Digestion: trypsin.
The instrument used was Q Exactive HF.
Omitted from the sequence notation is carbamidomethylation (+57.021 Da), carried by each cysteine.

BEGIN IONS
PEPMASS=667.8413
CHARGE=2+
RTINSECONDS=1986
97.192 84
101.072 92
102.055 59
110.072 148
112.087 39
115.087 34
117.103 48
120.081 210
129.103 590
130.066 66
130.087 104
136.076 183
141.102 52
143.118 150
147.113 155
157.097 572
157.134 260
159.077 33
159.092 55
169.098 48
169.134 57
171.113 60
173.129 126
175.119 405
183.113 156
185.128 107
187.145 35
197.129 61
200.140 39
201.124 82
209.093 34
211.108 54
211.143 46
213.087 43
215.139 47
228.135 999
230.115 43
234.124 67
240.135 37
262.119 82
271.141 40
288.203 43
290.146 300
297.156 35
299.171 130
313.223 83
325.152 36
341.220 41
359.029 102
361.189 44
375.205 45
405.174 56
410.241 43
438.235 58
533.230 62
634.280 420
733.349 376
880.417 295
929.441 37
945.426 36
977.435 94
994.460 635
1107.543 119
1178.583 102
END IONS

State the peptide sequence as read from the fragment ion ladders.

The precursor has m/z 667.8413 and charge 2+, which gives a neutral mass of 1333.668 Da.

y series read C-terminus first; origin at water plus a proton (19.018):
y1 175.119: +156.101 = R
y2 290.146: +115.027 = D
y3 405.174: +115.028 = D
y4 533.230: +128.056 = Q
y5 634.280: +101.050 = T
y6 733.349: +99.069 = V
y7 880.417: +147.068 = F
y8 994.460: +114.043 = N
y9 1107.543: +113.083 = L/I
y10 1178.583: +71.040 = A
Gap from the last y ion to MH+: 156.09 = a gap (could be R, or G + V, in either order)

b ladder, starting at 1.007 for a proton, read from the N-terminus:
b? 157.097: +156.090 = a gap (could be R, or G + V, in either order)
b? 228.135: +71.038 = A
b? 341.220: +113.085 = L/I

From these steps alone: [156.090 Da]ALNFVTQDDR. I and L are not distinguished.

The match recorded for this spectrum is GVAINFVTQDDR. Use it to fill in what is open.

GV weighs 156.090, for the gap of 156.090.
Whole peptide: calculated 1333.663 Da, measured 1333.668.

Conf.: 99%
Assignments: 101.072 imm. Q | 112.087 imm. R-NH3 | 120.081 imm. F | 129.103 a2 | 143.118 int VA-CO | 157.097 b2 | 157.134 int AI-CO | 171.113 int VA | 173.129 int VT-CO | 175.119 y1 | 183.113 int VT-H2O | 185.128 int AI | 200.140 a3 | 201.124 int VT | 228.135 b3 | 230.115 int TQ | 234.124 int NF-CO | 262.119 int NF | 290.146 y2 | 299.171 int AIN | 313.223 a4 | 341.220 b4 | 361.189 int NFV | 375.205 int INF | 405.174 y3 | 438.235 b5-NH3 | 533.230 y4 | 634.280 y5 | 733.349 y6 | 880.417 y7 | 977.435 y8-NH3 | 994.460 y8 | 1107.543 y9 | 1178.583 y10